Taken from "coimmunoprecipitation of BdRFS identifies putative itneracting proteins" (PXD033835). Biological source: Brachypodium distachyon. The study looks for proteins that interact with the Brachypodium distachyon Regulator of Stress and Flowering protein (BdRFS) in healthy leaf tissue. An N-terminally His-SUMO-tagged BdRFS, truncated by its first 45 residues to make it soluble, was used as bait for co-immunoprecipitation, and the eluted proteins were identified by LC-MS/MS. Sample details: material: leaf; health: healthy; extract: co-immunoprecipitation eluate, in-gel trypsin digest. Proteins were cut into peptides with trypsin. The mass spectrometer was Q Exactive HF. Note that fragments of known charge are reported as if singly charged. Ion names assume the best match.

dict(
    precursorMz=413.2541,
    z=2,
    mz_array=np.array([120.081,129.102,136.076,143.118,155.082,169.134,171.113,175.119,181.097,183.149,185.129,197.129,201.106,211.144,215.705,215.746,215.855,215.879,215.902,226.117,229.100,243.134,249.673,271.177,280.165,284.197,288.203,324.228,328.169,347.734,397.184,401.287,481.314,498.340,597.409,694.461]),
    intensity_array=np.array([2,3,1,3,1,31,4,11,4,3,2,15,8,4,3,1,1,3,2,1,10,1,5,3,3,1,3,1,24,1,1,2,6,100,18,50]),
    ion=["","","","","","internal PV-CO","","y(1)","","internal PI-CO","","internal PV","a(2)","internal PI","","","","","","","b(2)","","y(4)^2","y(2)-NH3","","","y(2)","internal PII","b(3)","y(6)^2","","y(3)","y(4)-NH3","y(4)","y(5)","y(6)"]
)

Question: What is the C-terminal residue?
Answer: Arginine (R).

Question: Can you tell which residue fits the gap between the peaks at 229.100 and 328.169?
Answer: Taking the difference yields 99.069, in agreement with valine (V), residue mass 99.068.

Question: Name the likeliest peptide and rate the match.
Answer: MPVPIIR (99%)